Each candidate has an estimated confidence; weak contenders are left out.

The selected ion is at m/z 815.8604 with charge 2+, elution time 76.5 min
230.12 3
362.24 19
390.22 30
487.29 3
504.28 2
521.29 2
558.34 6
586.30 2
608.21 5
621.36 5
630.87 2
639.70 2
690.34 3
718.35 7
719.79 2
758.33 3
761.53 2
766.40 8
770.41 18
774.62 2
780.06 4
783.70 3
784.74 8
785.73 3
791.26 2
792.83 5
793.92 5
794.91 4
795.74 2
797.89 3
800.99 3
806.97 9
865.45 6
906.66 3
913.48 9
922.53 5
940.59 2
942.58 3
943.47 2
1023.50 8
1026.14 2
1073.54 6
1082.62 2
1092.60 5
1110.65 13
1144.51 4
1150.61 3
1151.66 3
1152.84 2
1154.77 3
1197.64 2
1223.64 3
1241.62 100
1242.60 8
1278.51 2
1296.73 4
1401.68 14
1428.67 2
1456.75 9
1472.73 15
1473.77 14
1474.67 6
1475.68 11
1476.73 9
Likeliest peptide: [TMT6plex]-C[Carbamidomethyl]PAC[Carbamidomethyl]FGTSWC[Carbamidomethyl]R (99%)
Modifications: a TMT 6/10/11-plex tag on the N-terminus, carbamidomethylation on C1, carbamidomethylation on C4 and carbamidomethylation on C10
Molecular formula: C66[13C]4H104N19[15N]O19S3
Monoisotopic mass: 1629.7053 Da
Precursor error: +0.6 ppm
Share of listed intensity explained: 60%
Protein's organism: Homo sapiens
Measured neutral mass: 1629.706 Da
Peaks accounted for:
521.29 y3
608.21 y4
766.40 y6
913.48 y7
1073.54 y8
1144.51 y9
1241.62 y10
621.36 y10 2+
390.22 b1
487.29 b2
558.34 b3
718.35 b4
865.45 b5
922.53 b6
1023.50 b7
1110.65 b8
1296.73 b9
1456.75 b10
504.28 y3-NH3
1223.64 y10-H2O
1092.60 b8-H2O
362.24 a1
690.34 a4
806.97 precursor-H2O 2+
1242.60 y10 isotope

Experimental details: The biological material was derived from Homo sapiens. Conditions of this sample: run type: fraction series; strain: Jurkat; material: cells; health: T-cell acute lymphoblastic leukemia cell line; time: 4 hours; tmt channels: vehicle (DMSO) x3, ALV1 1 µM, ALV2 1 µM; fraction: 18. The enzyme used for digestion was trypsin. Which instrument and fragmentation? Orbitrap Fusion Lumos and CID. Fragment tolerance: 0.5 m/z.